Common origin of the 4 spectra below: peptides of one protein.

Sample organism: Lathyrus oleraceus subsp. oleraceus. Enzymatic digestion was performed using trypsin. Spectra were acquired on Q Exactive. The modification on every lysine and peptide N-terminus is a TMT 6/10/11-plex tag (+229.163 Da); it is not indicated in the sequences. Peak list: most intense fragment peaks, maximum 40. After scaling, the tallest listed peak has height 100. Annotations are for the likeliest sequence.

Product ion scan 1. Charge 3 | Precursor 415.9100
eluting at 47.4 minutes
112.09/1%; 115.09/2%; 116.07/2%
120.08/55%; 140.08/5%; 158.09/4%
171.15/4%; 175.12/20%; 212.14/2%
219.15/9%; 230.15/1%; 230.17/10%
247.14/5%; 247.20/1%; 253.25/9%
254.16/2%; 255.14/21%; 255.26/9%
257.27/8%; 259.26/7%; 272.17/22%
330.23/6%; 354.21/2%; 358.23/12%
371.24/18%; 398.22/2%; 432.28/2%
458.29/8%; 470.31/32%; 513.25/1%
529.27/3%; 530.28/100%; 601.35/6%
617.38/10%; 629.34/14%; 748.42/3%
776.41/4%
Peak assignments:
  112.09 imm(R-NH3)
  120.08 imm(F)
  158.09 y1-NH3
  175.12 y1
  219.15 internal VF-CO
  230.17 whole tag
  247.14 internal VF
  254.16 y2-H2O
  255.14 y2-NH3
  272.17 y2
  330.23 a1
  354.21 y3-NH3
  358.23 b1
  371.24 y3
  398.22 b2-NH3
  470.31 y4
  513.25 b3-NH3
  530.28 b3
  601.35 a4
  617.38 y5
  629.34 b4
  748.42 a5
  776.41 b5
Leading candidate: QGDVFVVPR
Match probability: 0.99

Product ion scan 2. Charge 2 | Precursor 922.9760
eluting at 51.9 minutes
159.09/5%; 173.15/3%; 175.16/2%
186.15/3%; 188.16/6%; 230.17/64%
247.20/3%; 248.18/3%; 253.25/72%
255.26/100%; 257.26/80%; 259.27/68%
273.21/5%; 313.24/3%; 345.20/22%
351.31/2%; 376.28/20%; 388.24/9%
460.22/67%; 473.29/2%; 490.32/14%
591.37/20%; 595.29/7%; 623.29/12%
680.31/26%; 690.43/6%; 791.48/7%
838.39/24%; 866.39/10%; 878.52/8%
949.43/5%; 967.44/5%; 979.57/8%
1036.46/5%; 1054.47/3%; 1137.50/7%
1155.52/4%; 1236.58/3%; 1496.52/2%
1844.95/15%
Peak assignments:
  159.09 imm(W)
  230.17 whole tag
  345.20 b1
  376.28 y1
  460.22 b2
  473.29 y2-NH3
  490.32 y2
  591.37 y3
  595.29 a3
  623.29 b3
  680.31 b4
  690.43 y4
  791.48 y5
  838.39 a5
  866.39 b5
  878.52 y6
  949.43 b6-H2O
  967.44 b6
  979.57 y7
  1036.46 b7-H2O
  1054.47 b7
  1137.50 b8-H2O
  1155.52 b8
  1236.58 b9-H2O
  1844.95 precursor
Leading candidate: DDYGWTSTVTNK
Match probability: 0.99

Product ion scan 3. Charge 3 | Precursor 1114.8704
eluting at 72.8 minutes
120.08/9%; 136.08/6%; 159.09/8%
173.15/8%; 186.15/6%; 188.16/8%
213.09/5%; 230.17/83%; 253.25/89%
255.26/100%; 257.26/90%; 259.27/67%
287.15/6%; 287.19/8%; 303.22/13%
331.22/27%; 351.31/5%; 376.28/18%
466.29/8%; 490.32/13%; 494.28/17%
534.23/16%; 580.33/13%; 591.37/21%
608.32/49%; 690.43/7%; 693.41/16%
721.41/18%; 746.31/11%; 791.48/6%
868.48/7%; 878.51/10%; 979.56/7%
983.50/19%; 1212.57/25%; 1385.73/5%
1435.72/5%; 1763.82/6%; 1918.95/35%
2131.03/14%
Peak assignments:
  120.08 imm(F)
  136.08 imm(Y)
  159.09 imm(W)
  213.09 internal DP
  230.17 whole tag
  303.22 a1
  331.22 b1
  376.28 y1
  466.29 a2
  490.32 y2
  494.28 b2
  534.23 internal DFRD
  580.33 a3
  591.37 y3
  608.32 b3
  690.43 y4
  693.41 a4
  721.41 b4
  746.31 internal PDFRDD
  791.48 y5
  868.48 b5
  878.51 y6
  979.56 y7
  983.50 b6
  1212.57 b8
  1385.73 y10
  1918.95 y14
  2131.03 y16
Leading candidate: TYNIFDNDPDFRDDYGWTSTVTNK
Match probability: 0.99

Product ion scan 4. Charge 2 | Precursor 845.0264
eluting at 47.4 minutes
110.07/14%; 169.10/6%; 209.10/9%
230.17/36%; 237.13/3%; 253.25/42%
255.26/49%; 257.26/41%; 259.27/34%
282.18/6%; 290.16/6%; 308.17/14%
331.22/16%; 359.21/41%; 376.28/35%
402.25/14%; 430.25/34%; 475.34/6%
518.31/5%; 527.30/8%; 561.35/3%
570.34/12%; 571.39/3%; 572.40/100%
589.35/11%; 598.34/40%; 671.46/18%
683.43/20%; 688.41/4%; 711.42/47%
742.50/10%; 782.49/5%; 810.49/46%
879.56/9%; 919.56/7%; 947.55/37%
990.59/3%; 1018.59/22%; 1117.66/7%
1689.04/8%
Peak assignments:
  110.07 imm(H)
  169.10 internal AP
  209.10 internal HA
  230.17 whole tag
  237.13 internal VH
  282.18 internal PAI
  308.17 internal VHA
  331.22 a1
  359.21 b1
  376.28 y1
  402.25 a2
  430.25 b2
  475.34 y2
  518.31 internal PAIVH
  527.30 b3
  570.34 a4
  572.40 y3
  589.35 internal PAIVHA
  598.34 b4
  671.46 y4
  683.43 a5
  711.42 b5
  742.50 y5
  782.49 a6
  810.49 b6
  879.56 y6
  919.56 a7
  947.55 b7
  990.59 a8
  1018.59 b8
  1117.66 b9
  1689.04 precursor
Leading candidate: EAPAIVHAVPVK
Match probability: 0.99

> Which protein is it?
Cupin type-1 domain-containing protein (KIW84_024656, A0A9D5BCZ9, Pisum sativum).

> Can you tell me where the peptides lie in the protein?
EAPAIVHAVPVK (205-216), TYNIFDNDPDFRDDYGWTSTVTNK (244-267), DDYGWTSTVTNK (256-267), QGDVFVVPR (332-340).

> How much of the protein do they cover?
45 of 822 residues, which is 5%.